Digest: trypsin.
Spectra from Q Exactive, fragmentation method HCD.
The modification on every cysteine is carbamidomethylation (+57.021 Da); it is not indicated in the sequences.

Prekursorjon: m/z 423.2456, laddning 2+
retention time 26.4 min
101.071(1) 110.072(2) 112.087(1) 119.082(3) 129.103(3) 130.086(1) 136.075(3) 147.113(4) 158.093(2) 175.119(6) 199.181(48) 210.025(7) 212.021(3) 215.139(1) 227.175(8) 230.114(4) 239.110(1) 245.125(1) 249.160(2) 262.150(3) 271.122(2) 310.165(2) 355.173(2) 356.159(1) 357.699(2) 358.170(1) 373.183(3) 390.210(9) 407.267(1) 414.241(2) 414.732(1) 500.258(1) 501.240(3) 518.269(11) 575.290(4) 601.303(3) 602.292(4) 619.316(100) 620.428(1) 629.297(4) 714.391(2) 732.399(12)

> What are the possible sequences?
LITQQSR (confidence 99%)

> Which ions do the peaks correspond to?
101.071: imm(Q)
112.087: imm(R-NH3)
158.093: y(1)-NH3
175.119: y(1)
199.181: a(2)
215.139: int(IT)
227.175: b(2)
230.114: int(TQ)
245.125: y(2)-NH3
262.150: y(2)
310.165: y(5)^2
357.699: y(6)-H2O^2
358.170: int(TQQ)
373.183: y(3)-NH3
390.210: y(3)
414.241: p-H2O^2
414.732: p-NH3^2
500.258: y(4)-H2O
501.240: y(4)-NH3
518.269: y(4)
601.303: y(5)-H2O
602.292: y(5)-NH3
619.316: y(5)
714.391: y(6)-H2O
732.399: y(6)

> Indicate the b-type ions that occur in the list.
b2.

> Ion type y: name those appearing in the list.
y1, y2, y3, y4, y5 and y6.